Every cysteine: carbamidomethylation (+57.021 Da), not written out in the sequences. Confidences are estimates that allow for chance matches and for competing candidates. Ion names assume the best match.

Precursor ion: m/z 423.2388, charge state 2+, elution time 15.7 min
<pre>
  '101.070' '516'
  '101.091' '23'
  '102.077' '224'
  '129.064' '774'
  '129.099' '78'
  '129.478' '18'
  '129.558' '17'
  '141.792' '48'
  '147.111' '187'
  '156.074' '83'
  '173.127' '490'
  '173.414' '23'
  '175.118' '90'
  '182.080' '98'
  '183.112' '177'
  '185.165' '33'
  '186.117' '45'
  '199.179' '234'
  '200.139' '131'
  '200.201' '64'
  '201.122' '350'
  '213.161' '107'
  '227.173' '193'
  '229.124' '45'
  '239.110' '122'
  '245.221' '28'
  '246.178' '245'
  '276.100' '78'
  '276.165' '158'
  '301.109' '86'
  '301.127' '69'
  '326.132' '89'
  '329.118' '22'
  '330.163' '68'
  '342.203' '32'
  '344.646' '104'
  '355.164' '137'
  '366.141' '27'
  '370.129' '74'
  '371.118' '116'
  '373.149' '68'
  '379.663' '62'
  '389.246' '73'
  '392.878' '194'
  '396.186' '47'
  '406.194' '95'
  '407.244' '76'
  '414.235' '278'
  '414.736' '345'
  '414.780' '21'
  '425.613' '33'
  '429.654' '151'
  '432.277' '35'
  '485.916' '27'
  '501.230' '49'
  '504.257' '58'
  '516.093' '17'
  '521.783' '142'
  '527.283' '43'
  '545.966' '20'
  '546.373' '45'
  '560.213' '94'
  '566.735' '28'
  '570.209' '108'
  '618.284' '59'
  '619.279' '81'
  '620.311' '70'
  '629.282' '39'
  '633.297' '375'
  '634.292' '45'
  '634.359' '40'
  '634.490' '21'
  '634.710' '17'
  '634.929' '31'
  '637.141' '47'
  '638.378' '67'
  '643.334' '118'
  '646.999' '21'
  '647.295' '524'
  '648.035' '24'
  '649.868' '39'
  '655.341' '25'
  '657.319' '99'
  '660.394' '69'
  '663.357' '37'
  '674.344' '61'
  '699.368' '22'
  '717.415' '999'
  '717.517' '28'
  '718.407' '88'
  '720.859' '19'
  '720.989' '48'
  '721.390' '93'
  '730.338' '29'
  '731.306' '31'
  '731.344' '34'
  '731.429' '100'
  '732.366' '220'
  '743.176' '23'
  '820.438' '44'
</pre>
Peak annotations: 147.111 (y1), 246.178 (y2), 432.277 (y4), 660.394 (y6), 717.415 (y7), 129.064 (b2), 301.109 (b4), 501.230 (b6), 699.368 (b8), 129.099 (y1-H2O), 396.186 (b5-H2O), 101.070 (a2), 414.235 (prec-H2O++)
Interpretation: GAGDLSVVK, high
Precursor error: -2.8 ppm
Matched intensity: 30%
Cleavages seen: 7 of 8
Observed mass: 844.463 Da
Stretches of unproven order: G1-A2

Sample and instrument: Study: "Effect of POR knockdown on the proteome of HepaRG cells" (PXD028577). The sample was obtained from Homo sapiens. Proteomic effects of CRISPR/Cas9-mediated POR knockdown in the human hepatic cell line HepaRG were studied. Two independent POR knockdown lines were compared with a vector control line using label-free LC-MS/MS, with three biological replicates each. The sample: strain: HepaRG; material: differentiated HepaRG cells; genotype: vector control. Protease for the digest: trypsin. Spectra were acquired on 6550 iFunnel Q-TOF LC/MS.